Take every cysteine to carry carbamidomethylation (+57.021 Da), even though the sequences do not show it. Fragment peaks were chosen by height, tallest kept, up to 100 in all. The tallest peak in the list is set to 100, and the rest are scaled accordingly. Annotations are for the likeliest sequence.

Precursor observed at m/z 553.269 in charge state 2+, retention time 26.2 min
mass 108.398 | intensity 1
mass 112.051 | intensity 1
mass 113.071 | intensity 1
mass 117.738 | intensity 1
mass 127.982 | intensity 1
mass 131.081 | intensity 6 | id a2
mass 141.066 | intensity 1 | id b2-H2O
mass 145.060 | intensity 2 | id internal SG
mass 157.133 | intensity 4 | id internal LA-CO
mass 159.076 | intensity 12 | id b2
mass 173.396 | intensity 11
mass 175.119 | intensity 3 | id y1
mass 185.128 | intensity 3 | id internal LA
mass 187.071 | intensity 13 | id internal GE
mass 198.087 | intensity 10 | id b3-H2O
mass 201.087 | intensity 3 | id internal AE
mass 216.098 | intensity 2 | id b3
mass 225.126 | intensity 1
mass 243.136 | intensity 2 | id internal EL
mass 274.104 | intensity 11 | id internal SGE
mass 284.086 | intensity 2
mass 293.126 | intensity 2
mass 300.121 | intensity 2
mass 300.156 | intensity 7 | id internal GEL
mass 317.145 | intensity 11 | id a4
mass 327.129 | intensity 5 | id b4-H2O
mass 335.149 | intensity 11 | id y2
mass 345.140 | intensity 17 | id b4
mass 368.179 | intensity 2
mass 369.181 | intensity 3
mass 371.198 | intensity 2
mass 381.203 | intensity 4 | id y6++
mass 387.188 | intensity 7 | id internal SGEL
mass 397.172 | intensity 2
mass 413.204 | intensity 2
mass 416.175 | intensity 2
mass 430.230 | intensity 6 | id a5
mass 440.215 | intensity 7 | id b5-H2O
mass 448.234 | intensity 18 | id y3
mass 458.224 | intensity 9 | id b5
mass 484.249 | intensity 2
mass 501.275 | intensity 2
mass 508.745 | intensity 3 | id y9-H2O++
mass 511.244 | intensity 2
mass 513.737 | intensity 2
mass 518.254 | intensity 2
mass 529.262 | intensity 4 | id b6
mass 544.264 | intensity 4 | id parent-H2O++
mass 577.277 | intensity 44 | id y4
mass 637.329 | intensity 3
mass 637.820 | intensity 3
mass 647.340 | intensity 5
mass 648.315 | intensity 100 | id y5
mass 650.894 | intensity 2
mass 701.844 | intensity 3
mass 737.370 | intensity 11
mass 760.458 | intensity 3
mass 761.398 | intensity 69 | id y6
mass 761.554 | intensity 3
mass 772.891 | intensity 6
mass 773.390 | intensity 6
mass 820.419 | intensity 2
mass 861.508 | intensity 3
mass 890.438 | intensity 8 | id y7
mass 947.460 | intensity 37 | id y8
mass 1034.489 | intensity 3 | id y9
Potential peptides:
1. ASGELAEICR 0.99
PTMs: only the fixed ones | Chemical formula: C44H76N14O17S | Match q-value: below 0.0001 | Protein: Corrinoid adenosyltransferase (yvqK, A0A0D8FY76) | Residues: 48-57 | Organism: Ferrimicrobium acidiphilum | Residues the ladder does not order: none

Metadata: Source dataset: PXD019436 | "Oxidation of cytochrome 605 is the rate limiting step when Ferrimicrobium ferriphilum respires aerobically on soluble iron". The sample analysed here came from Ferrimicrobium acidiphilum DSM 19497. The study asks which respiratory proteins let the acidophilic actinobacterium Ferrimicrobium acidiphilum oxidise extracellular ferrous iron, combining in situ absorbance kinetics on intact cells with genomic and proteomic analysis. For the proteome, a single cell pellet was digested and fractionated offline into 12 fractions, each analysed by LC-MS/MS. Experimental condition: run type: fraction series; strain: DSM 19497; material: cells; fraction: basic reverse phase fraction 03. Protease used: trypsin. Mass spectrometer Orbitrap Fusion, fragmentation HCD.